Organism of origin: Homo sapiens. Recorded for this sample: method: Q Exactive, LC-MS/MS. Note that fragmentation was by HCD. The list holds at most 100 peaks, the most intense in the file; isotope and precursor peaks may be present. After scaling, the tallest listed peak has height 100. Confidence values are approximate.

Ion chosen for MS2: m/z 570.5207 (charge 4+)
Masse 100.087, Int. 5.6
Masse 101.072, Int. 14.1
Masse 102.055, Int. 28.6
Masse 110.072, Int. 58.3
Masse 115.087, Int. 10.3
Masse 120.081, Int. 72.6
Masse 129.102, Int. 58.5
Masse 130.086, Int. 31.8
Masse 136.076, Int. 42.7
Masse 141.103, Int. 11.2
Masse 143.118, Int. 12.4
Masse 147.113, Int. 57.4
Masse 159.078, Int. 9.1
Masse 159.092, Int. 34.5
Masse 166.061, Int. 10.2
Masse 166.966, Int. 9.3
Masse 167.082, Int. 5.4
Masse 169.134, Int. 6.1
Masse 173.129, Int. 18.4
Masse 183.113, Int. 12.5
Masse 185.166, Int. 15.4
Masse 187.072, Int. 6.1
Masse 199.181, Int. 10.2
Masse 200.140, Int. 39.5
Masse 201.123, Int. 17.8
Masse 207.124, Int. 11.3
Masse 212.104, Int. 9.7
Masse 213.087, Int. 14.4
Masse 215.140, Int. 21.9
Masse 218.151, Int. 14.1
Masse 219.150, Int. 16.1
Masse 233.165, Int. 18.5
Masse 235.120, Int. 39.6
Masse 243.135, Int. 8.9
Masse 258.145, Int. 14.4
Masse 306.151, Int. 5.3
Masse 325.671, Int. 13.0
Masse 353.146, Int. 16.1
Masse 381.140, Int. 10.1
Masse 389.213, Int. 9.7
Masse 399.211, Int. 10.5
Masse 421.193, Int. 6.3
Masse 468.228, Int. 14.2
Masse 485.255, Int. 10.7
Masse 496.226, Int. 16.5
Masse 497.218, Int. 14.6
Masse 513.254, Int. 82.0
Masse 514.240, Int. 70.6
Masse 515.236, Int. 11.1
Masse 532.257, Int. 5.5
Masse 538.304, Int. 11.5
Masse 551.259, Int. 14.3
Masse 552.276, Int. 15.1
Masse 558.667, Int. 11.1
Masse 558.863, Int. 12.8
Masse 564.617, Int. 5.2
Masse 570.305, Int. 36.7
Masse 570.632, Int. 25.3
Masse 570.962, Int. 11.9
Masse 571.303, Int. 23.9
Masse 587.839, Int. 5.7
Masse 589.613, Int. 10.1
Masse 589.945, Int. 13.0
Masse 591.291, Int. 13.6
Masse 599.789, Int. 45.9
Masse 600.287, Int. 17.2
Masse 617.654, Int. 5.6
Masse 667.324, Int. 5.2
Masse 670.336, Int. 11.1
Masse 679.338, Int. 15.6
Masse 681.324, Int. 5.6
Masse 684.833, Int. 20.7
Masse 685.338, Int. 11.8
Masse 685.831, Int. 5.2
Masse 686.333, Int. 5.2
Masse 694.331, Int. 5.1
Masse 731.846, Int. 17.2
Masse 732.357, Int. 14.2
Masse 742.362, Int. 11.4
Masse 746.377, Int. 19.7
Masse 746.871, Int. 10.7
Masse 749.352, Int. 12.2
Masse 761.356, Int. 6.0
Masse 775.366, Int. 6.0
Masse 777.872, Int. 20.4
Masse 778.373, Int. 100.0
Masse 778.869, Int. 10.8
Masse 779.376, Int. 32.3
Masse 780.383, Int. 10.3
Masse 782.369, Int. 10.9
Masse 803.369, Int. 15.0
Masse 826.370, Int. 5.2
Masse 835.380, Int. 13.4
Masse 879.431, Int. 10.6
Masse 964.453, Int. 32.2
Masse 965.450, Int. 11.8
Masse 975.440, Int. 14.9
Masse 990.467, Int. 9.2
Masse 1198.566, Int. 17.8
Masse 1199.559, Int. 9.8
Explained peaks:
y1 147.113
y3 389.213
y4 552.276
y5 681.324
y6 778.373
y7 964.453
y8(2+) 551.259
y9 1198.566
y9(2+) 599.789
y11(2+) 684.833
y12(2+) 749.352
y13(2+) 777.872
y14(2+) 835.380
y15(3+) 589.613
b4 399.211
b5 513.254
b8 782.369
y1-H2O 129.102
y1-NH3 130.086
y2-NH3 258.145
y6-NH3 761.356
y14-H2O(2+) 826.370
b5-NH3 496.226
b11-H2O(2+) 532.257
a5 485.255
int. GE-CO 159.078
int. GE 187.072
int. PH-CO 207.124
int. NP 212.104
int. PN[Deamidated] 213.087
int. PH 235.120
Imm-Q 101.072
Imm-E 102.055
Imm-H 110.072
Imm-Y 136.076
Imm-W 159.092
y15(3+) iso1 589.945
y9(2+) iso1 600.287
y11(2+) iso1 685.338
y6 iso1 779.376
y6 iso2 780.383
y7 iso1 965.450
y9 iso1 1199.559
Proposed peptides: {"ARNGNPN[Deamidated]GEGLPHWPEYNQK": "high, 90%", "ARNGN[Deamidated]PNGEGLPHWPEYNQK": "very low, 5%"}
Too few site-determining ions to place the modification firmly.
PTMs: deamidation on N7 | Elemental formula: C99H143N31O32 | Calculated mass: 2278.0515 Da | Mass error: +0.9 ppm | Bond coverage: 14 of 19 | Protein match: Liver carboxylesterase 1 (CES1, P23141) | Protein's organism: Homo sapiens | Neutral mass: 2278.054 Da | Order taken from the database: A1-G4, G10-L11, N18-Q19